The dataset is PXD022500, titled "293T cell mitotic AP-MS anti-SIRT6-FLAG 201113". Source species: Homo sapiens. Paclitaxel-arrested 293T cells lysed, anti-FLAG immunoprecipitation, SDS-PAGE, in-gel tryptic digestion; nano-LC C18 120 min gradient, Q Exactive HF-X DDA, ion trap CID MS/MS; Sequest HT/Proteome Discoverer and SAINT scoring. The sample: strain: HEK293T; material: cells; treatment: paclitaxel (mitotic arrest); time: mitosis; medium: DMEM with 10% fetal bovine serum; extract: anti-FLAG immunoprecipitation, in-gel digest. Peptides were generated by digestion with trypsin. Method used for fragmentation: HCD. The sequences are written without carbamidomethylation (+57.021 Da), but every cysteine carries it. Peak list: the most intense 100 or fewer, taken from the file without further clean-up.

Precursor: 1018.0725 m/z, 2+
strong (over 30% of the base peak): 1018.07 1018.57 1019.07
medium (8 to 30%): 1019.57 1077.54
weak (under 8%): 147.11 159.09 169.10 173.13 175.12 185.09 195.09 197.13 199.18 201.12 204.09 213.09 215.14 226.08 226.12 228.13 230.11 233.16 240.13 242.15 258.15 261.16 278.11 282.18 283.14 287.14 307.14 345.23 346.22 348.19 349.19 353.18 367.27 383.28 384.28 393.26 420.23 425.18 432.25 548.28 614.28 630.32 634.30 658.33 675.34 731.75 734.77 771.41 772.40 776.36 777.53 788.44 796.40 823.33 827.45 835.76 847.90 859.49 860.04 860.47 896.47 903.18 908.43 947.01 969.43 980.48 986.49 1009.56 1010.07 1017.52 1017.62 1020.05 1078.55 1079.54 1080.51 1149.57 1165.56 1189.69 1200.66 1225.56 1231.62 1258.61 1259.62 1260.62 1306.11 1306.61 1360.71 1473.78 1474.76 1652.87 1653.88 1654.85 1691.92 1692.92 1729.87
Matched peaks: 175.12 y1, 199.18 a2, 282.18 int(PAL), 345.23 y3, 346.22 y3 13C, 383.28 b3, 384.28 b3 13C, 634.30 y5, 777.53 b7, 896.47 y16-NH3²⁺, 1009.56 precursor-NH3²⁺, 1018.07 precursor²⁺, 1018.57 precursor²⁺ 13C, 1019.07 precursor²⁺ 13C2, 1019.57 precursor²⁺ 13C3, 1189.69 b11, 1258.61 y11, 1652.87 y15, 1653.88 y15 13C
Likeliest peptide: ILRPALLPGEEIVCEGLR
Probability correct: 0.90
Modifications: only the fixed ones | Chemical formula: C90H155N25O26S | Precursor error: +0.4 ppm | Matched intensity: 77% | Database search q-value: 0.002 | Protein: Myotubularin-related protein 13 (SBF2, Q86WG5)